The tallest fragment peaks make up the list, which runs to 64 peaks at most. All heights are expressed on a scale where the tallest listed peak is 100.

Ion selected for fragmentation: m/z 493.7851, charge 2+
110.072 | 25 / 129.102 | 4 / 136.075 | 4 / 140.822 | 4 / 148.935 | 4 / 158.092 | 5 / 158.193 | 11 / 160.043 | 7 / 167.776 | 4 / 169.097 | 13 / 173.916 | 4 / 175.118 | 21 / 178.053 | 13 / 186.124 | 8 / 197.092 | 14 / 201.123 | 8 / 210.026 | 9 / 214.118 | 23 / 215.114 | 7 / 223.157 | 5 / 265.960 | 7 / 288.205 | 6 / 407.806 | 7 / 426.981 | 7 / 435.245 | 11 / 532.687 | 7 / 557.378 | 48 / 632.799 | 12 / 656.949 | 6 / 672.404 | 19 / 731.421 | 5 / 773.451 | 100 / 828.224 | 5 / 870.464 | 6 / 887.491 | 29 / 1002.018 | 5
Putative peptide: VNTDGLVLR
Chance of being right: 99%
Molecular formula: C42H75N13O14 | Monoisotopic mass: 985.5556 Da | Explained intensity: 61% | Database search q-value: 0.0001 | Source protein: Protein virilizer homolog (VIRMA, Q69YN4) | Location: 106-114 | Species: Homo sapiens | Observed mass: 985.556 Da | Residues the ladder does not order: G5-V7
Peak identities: {"773.45": "y7", "557.38": "y5", "887.49": "y8", "214.12": "b2", "175.12": "y1", "672.40": "y6", "197.09": "b2-NH3", "435.25": "y8-H2O 2+", "186.12": "a2", "870.46": "y8-NH3", "288.21": "y2", "158.09": "y1-NH3"}

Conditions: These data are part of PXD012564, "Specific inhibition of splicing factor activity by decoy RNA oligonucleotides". The specimen is from Homo sapiens. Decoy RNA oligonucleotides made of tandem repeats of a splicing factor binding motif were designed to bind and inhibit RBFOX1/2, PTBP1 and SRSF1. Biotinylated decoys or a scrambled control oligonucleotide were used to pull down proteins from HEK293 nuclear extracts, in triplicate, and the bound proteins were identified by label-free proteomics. Recorded for this sample: strain: HEK293; material: nuclear extract; extract: biotinylated RNA oligonucleotide pull-down. The proteins were cleaved with trypsin. Source instrument: Q Exactive. Fragments with a clear isotope pattern were recalculated as singly charged ions.